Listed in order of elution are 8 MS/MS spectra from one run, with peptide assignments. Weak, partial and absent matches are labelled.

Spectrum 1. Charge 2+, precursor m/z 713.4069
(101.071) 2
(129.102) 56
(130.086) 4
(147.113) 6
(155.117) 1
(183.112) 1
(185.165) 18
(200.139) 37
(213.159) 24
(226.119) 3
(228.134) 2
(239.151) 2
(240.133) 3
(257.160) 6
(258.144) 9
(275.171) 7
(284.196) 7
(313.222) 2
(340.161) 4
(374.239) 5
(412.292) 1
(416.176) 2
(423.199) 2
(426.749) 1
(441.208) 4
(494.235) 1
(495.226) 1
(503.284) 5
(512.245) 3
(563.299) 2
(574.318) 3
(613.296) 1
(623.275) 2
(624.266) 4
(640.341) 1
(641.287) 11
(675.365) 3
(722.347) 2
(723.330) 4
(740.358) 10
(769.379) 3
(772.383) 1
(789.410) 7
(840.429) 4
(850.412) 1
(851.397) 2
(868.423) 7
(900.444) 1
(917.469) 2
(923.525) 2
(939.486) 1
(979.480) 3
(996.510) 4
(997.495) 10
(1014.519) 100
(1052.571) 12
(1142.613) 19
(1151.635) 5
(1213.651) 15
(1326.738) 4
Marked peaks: Imm-Q 101.071 | y1-H2O 129.102 | y1-NH3 130.086 | y1 147.113 | a2 185.165 | int. AK 200.139 | b2 213.159 | int. PQ 226.119 | int. VQ 228.134 | y2-H2O 257.160 | y2-NH3 258.144 | y2 275.171 | b3 284.196 | int. LAK 313.222 | int. PQN 340.161 | y3 374.239 | b4 412.292 | int. NTAE 416.176 | b8²⁺ 426.749 | int. PQNT 441.208 | y4 503.284 | int. PQNTA 512.245 | y10-NH3²⁺ 563.299 | y5 574.318 | int. PQNTAE 641.287 | y6 675.365 | y7-NH3 772.383 | y7 789.410 | y8-NH3 900.444 | y8 917.469 | b9 923.525 | y9-H2O 996.510 | y9-NH3 997.495 | y9 1014.519 | b10 1052.571 | y10 1142.613 | b11 1151.635 | y11 1213.651 | y12 1326.738
Peptide call: VLAKPQNTAEVQK
Probability: 0.99

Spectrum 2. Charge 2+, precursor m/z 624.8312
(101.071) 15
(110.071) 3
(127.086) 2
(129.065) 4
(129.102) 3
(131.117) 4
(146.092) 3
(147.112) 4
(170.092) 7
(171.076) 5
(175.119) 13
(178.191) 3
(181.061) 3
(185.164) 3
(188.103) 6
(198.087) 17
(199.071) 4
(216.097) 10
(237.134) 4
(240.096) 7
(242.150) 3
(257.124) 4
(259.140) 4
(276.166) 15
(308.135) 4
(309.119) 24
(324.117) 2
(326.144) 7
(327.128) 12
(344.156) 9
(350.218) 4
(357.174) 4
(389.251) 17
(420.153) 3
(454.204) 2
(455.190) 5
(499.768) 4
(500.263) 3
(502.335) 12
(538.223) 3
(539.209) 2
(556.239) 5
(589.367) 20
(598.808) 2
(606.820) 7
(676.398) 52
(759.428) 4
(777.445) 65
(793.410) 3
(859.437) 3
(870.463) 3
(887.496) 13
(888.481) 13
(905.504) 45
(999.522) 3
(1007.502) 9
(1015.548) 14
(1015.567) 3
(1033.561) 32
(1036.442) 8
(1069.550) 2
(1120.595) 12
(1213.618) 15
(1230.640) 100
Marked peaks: a1 101.071 | y1 175.119 | a2 188.103 | b2-H2O 198.087 | b2-NH3 199.071 | b2 216.097 | int. QQ 257.124 | y2-NH3 259.140 | y2 276.166 | b3-H2O 326.144 | b3-NH3 327.128 | b3 344.156 | y3 389.251 | b4-H2O 454.204 | b4-NH3 455.190 | y4 502.335 | b5-NH3 556.239 | y5 589.367 | y6 676.398 | y7-H2O 759.428 | y7 777.445 | y8-H2O 887.496 | y8-NH3 888.481 | y8 905.504 | y9-H2O 1015.548 | y9 1033.561 | y10 1120.595
Peptide call: QSQQTSSLLTR
Probability: 0.99

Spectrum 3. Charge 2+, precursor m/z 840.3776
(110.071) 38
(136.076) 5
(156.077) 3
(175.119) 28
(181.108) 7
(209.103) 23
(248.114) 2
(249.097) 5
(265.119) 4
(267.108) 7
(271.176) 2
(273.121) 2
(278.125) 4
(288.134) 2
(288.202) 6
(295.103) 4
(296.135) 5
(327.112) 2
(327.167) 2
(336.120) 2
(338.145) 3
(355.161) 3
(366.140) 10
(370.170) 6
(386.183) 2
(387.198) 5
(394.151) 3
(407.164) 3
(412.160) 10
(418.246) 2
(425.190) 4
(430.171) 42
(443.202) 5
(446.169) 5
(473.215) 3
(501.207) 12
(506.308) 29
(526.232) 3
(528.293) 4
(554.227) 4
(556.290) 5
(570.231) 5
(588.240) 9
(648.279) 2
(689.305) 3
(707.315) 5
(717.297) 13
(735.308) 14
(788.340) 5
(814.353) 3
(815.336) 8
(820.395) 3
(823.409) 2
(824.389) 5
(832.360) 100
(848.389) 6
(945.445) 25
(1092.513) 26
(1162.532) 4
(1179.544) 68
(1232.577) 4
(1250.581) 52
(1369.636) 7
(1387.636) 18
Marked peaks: Imm-H 110.071 | Imm-Y 136.076 | y1 175.119 | int. HA-CO 181.108 | int. HA 209.103 | int. EH-H2O 249.097 | a2 265.119 | int. EH 267.108 | y2-NH3 273.121 | int. HAS-H2O 278.125 | int. HAS 296.135 | int. EHA 338.145 | y3-NH3 370.170 | y3 387.198 | b3-H2O 412.160 | b3 430.171 | int. HASF 443.202 | int. PSC(+57.02)T 446.169 | a4 473.215 | b4 501.207 | b5-H2O 570.231 | b5 588.240 | y5 648.279 | a6 707.315 | b6-H2O 717.297 | b6 735.308 | y7-H2O 814.353 | y7-NH3 815.336 | a7 820.395 | y7 832.360 | b7 848.389 | b8 945.445 | y9 1092.513 | y10 1179.544 | y11-H2O 1232.577 | y11 1250.581 | y12-H2O 1369.636 | y12 1387.636
Peptide call: YEHASFIPSC(+57.02)TPDR
Probability: 0.99

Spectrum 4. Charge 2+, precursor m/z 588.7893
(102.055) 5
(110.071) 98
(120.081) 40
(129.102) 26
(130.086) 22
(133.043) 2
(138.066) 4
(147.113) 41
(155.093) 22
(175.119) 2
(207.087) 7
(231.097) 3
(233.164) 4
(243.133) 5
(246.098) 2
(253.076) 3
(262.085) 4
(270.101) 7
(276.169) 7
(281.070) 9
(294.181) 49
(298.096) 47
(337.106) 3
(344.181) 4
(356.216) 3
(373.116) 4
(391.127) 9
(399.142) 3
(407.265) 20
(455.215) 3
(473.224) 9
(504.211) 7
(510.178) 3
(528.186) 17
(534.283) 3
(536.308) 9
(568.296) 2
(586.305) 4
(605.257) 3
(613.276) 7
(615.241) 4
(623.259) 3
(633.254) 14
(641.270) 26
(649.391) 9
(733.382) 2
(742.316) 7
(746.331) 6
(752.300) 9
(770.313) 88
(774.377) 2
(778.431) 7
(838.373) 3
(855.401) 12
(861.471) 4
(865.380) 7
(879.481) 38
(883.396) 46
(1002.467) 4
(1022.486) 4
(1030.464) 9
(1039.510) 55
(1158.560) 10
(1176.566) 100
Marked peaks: Imm-E 102.055 | Imm-H 110.071 | Imm-F 120.081 | y1-H2O 129.102 | y1-NH3 130.086 | Imm-C(cam) 133.043 | y1 147.113 | int. TE 231.097 | int. EL 243.133 | int. C(+57.02)T 262.085 | a2 270.101 | y2-H2O 276.169 | y2 294.181 | b2 298.096 | int. TEL 344.181 | int. LEL 356.216 | int. C(+57.02)TE-H2O 373.116 | int. C(+57.02)TE 391.127 | b3 399.142 | y3 407.265 | int. TELE 473.224 | int. C(+57.02)TEL 504.211 | b4-H2O 510.178 | b4 528.186 | y4 536.308 | a5 613.276 | b5-H2O 623.259 | b5 641.270 | y5 649.391 | a6 742.316 | b6-H2O 752.300 | b6 770.313 | y6 778.431 | a7 855.401 | y7-H2O 861.471 | b7-H2O 865.380 | y7 879.481 | b7 883.396 | a8 1002.467 | y8-NH3 1022.486 | b8 1030.464 | y8 1039.510 | prec 1176.566
Peptide call: HC(+57.02)TELELFK
Probability: 0.99

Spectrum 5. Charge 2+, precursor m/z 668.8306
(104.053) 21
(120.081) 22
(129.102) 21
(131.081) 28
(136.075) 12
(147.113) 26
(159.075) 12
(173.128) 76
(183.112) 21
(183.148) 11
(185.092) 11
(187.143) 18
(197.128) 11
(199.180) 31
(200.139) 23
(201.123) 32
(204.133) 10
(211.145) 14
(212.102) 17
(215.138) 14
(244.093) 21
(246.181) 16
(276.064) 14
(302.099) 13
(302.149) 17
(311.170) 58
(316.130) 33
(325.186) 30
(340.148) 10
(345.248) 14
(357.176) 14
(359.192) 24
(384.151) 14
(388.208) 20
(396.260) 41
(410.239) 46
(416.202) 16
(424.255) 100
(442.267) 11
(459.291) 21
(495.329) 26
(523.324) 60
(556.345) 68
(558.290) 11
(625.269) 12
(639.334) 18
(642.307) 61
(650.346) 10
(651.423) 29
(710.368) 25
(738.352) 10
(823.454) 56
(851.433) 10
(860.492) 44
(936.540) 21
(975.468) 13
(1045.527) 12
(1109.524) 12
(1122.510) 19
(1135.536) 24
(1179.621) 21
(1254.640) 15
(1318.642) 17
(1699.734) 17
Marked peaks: Imm-M 104.053 | y1-H2O 129.102 | y1 147.113 | a2 200.139 | b3-NH3 340.148 | b3 357.176 | y3-CH4SO 359.192 | y5 625.269 | y6 738.352 | y7 851.433 | y9-CH4SO 1045.527 | y9 1109.524
Peptide call: QVEELLMAM(+15.99)EK
Probability: 0.55
Alternative assignments: QVEELLM(+15.99)AMEK - 0.35

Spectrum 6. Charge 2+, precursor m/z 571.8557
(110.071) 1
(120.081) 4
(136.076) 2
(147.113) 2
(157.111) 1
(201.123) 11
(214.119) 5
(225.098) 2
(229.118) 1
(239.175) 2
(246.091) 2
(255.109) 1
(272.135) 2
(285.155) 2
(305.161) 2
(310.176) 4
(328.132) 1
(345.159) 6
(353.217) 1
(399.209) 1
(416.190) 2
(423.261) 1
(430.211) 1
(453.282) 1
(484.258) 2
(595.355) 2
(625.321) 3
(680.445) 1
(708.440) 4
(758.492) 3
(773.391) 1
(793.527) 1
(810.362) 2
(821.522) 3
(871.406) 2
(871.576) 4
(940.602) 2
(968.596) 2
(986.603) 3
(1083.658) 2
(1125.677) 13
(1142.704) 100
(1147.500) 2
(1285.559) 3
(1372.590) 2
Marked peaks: Imm-F 120.081 | b2-NH3 255.109 | b2 272.135 | y2-NH3 305.161 | b5 595.355 | a6 680.445 | b6 708.440 | y6 758.492 | a7 793.527 | b7 821.522 | y7 871.576 | a8 940.602 | b8 968.596 | y8 986.603 | prec 1142.704
Peptide call: RDLPLLLFR
Probability: 0.90

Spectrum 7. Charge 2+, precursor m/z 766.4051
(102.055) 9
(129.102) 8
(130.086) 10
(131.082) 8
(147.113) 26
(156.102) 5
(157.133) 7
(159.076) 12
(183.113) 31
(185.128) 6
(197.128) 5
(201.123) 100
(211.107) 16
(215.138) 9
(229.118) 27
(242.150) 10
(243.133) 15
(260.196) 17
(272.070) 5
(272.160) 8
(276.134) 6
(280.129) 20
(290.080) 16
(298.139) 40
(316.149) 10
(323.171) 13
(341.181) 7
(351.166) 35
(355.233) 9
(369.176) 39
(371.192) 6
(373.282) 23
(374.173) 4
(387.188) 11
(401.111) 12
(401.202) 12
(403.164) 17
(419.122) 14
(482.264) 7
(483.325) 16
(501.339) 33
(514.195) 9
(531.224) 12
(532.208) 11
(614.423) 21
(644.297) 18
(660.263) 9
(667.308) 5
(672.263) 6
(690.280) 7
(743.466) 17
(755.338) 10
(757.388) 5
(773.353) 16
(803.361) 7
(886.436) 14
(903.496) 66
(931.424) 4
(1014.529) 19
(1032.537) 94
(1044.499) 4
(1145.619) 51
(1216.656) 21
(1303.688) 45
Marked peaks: a1 102.055 | y1-H2O 129.102 | y1-NH3 130.086 | int. SA-CO 131.082 | y1 147.113 | int. AL-CO 157.133 | int. SA 159.076 | int. AL 185.128 | a2 201.123 | b2-H2O 211.107 | int. LE-CO 215.138 | b2 229.118 | int. IQ 242.150 | int. LE 243.133 | y2 260.196 | int. EC(+57.02)-H2O 272.070 | int. SAL 272.160 | int. EC(+57.02) 290.080 | b3-H2O 298.139 | b3 316.149 | int. IQL 355.233 | b4-H2O 369.176 | int. EIQ 371.192 | y3 373.282 | b4 387.188 | int. EC(+57.02)E-H2O 401.111 | int. SALE 401.202 | int. LEC(+57.02) 403.164 | int. EC(+57.02)E 419.122 | b5-H2O 482.264 | y4-H2O 483.325 | y4 501.339 | int. C(+57.02)EIQ 531.224 | int. LEC(+57.02)E 532.208 | y5 614.423 | y6 743.466 | y7 903.496 | y8-H2O 1014.529 | y8 1032.537 | y9 1145.619 | y10 1216.656 | y11 1303.688
Peptide call: EVSALEC(+57.02)EIQLLK
Probability: 0.99

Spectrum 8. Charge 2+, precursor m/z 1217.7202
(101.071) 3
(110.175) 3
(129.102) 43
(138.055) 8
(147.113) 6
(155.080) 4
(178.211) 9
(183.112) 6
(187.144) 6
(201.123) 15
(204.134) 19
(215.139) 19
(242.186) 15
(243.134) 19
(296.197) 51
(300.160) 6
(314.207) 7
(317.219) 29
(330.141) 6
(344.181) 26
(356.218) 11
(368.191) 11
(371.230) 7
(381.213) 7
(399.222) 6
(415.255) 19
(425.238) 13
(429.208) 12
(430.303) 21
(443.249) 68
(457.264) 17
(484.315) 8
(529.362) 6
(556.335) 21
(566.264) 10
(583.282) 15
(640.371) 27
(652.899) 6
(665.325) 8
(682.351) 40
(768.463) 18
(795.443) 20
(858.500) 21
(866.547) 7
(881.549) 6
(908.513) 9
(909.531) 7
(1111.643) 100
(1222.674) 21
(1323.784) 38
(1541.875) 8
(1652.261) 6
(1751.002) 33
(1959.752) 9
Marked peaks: Imm-Q 101.071 | y1-H2O 129.102 | y1 147.113 | int. PG 155.080 | b2-H2O 183.112 | int. TL-CO 187.144 | b2 201.123 | y2 204.134 | int. TL 215.139 | int. LK 242.186 | int. LE 243.134 | b3-H2O 296.197 | b3 314.207 | y3 317.219 | int. NSGA 330.141 | int. TLE 344.181 | int. LEL 356.218 | int. PGVN 368.191 | int. ELK 371.230 | int. PLST 399.222 | a4 415.255 | b4-H2O 425.238 | y4 430.303 | b4 443.249 | int. TLEL 457.264 | int. LELK 484.315 | b5 556.335 | y9 858.500 | y12 1111.643 | y13-NH3 1222.674 | b12 1323.784 | y18 1751.002
Peptide call: VTLELKPLSTLQPGVNSGAVILGK
Probability: 0.99

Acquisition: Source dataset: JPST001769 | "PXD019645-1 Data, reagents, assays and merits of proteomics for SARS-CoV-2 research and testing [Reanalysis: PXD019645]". Proteins were digested with trypsin. Data were collected on Orbitrap Fusion Lumos.